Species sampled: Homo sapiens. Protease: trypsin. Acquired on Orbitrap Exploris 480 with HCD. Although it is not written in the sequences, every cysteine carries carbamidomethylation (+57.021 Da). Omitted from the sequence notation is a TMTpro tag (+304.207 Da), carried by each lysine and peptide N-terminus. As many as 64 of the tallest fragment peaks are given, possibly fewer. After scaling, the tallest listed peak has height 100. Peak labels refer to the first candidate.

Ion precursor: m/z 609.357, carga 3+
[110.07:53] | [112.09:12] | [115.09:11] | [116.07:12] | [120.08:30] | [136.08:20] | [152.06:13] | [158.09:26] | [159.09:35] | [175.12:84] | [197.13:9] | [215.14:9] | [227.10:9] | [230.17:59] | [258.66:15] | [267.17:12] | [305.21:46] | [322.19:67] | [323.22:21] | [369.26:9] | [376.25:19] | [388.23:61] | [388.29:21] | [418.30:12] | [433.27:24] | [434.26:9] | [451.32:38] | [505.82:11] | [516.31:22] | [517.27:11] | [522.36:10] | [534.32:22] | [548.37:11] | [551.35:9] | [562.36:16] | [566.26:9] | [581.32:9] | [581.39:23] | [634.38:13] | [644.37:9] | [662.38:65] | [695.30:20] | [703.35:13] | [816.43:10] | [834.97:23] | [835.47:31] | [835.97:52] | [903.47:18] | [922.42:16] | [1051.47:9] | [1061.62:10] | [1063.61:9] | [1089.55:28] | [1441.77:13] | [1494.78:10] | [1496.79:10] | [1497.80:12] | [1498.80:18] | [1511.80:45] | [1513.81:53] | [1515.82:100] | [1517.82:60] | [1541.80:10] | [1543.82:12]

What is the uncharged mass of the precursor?
The value is 1825.049 Da, the product of (m/z − 1.00728) and 3.

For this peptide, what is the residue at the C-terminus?
Arginine, written R.

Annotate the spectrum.
175.12 y1 +R, 388.23 y4 +GGV, 517.27 y5 +E, 703.35 y6 +W, 816.43 y7 +L, 903.47 y8 +S, 1089.55 y9 +W, 369.26 b1^2+ +K, 505.82 b3^2+ +WS, 562.36 b4^2+ +L, 158.09 y1-NH3, 112.09 imm. R-NH3, 159.09 imm. W, 305.21 whole tag

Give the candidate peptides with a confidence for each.
KWSLWEGGVR
Conf.: 99%